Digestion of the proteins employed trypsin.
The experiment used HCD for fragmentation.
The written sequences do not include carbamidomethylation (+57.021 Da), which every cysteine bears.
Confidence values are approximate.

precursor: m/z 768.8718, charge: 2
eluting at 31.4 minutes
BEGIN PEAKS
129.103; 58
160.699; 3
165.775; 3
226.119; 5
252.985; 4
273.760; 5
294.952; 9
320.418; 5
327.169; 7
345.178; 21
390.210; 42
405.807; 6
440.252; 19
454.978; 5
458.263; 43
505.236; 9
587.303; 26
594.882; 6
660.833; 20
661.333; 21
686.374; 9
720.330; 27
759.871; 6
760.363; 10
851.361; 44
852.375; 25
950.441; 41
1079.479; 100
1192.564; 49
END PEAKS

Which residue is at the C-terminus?
R, arginine.

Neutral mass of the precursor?
1535.729 Da = 2 × (m/z − 1.00728).

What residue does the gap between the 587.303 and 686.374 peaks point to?
The distance between the peaks is 99.071, which fits the residue mass of valine (V), 99.068.

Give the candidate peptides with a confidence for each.
TDKIEVMNTDGTGR - confident

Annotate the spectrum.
{"327.169": "b(3)-H2O", "345.178": "b(3)", "390.210": "y(4)", "440.252": "b(4)-H2O", "458.263": "b(4)", "505.236": "y(5)", "587.303": "b(5)", "660.833": "y(12) 2+", "661.333": "y(12) 2+ M+1", "686.374": "b(6)", "720.330": "y(7)", "759.871": "p-H2O 2+", "760.363": "p-NH3 2+", "851.361": "y(8)", "950.441": "y(9)", "1079.479": "y(10)", "1192.564": "y(11)"}

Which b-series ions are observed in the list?
b3, b4, b5 and b6.

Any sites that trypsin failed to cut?
1 left uncut: after K3.

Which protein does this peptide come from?
Low-density lipoprotein receptor-related protein 6 (LRP6, O75581), residues 511 to 524.

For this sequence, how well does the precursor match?
Theoretical m/z = 768.8698, thus error = +2.7 ppm.